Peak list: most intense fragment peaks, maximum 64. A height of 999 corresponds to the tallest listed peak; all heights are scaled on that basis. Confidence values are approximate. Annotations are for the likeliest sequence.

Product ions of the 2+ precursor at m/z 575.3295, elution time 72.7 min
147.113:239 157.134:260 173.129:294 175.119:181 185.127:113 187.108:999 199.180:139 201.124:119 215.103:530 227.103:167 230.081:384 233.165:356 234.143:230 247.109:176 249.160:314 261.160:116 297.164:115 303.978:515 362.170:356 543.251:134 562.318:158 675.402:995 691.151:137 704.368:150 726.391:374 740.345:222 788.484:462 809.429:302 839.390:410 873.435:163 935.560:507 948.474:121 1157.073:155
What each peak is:
m/z 147.113: y1
m/z 173.129: TV-CO internal
m/z 187.108: a2
m/z 201.124: TV internal
m/z 215.103: b2
m/z 233.165: FI-CO internal
m/z 234.143: y2
m/z 261.160: FI internal
m/z 362.170: b3
m/z 562.318: y5
m/z 675.402: y6
m/z 788.484: y7
m/z 935.560: y8
Possible sequences:
1) DVFIIQTVSK [0.99]
Calculated monoisotopic mass: 1148.6441 Da; Intensity explained: 54%; Source protein: Phosphoribosyl pyrophosphate synthase-associated protein 2 (PRPSAP2, A2VDS0); Residues whose order the peaks leave open: D1-V2, Q6-V8

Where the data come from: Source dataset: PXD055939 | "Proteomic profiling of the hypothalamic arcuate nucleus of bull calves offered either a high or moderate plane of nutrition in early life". Sample: Bos taurus. Experimental condition: material: hypothalamic arcuate nucleus. The protein sample was treated with trypsin for digestion. Spectra were recorded on Q Exactive HF using HCD fragmentation.